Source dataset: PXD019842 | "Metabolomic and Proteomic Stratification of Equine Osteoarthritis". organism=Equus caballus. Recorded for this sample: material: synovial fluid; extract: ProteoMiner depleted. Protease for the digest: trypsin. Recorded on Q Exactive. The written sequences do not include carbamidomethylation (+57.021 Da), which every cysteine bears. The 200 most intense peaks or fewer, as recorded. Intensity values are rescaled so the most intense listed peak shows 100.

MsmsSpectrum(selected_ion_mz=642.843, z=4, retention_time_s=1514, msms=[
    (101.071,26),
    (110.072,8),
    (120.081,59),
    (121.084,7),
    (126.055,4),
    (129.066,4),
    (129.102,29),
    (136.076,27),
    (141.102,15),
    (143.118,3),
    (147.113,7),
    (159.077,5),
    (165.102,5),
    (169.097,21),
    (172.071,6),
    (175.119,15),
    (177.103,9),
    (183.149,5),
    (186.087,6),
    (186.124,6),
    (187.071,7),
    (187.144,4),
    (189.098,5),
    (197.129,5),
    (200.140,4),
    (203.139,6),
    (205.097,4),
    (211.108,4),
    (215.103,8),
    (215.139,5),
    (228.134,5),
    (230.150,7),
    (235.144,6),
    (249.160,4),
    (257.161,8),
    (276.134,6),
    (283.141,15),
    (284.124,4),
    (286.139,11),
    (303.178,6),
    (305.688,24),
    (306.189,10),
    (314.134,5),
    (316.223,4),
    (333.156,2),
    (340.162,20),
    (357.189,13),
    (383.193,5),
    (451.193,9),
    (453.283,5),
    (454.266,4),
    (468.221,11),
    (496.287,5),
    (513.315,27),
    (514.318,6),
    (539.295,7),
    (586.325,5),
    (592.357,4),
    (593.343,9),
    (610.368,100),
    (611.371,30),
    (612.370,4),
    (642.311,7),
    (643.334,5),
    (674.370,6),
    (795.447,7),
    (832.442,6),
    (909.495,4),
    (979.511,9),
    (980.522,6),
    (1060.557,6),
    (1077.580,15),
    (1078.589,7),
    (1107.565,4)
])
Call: TKTETITGFQVDAVPANGQPPIQR
Match confidence: confident, 99%
Formula: C112H182N32O37; Share of listed intensity explained: 76%; Bond coverage: 12 of 23; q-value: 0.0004; Protein match: Fibronectin (FN1, Q28377); Species: Equus caballus; Measured neutral mass: 2567.343 Da; Order not fixed by the main ion series: T1-K2, T3-I6, T7-G8, V11-V14, P15-A16, G18-Q19, P21-I22
Fragment ions:
mz,ion
610.37,y5
120.08,immonium F
611.37,y5 M+1
513.32,y4
101.07,immonium Q
305.69,y5²⁺
169.10,int. PA
340.16,int. PANG
1077.58,y10
283.14,int. PAN
175.12,y1
141.10,int. PA-CO
286.14,int. VDA
468.22,int. PANGQ
306.19,y5²⁺ M+1
593.34,y5-NH3
979.51,b9
177.10,int. GF-CO
215.10,int. VD
257.16,y4²⁺
230.15,b2
795.45,y7
539.30,y10²⁺
121.08,immonium F M+1
1078.59,y10 M+1
187.07,int. DA
832.44,b8
276.13,int. FQ
514.32,y4 M+1
186.09,int. AN
980.52,b9 M+1
674.37,b6
303.18,y2
1060.56,y10-NH3
172.07,int. NG
215.14,int. TI
159.08,int. TG
383.19,int. DAVP
496.29,y4-NH3
197.13,int. VP
228.13,int. QV
205.10,int. GF
1107.57,b10
187.14,int. TI-CO
612.37,y5 M+2
909.50,y8
200.14,int. QV-CO
333.16,int. GFQ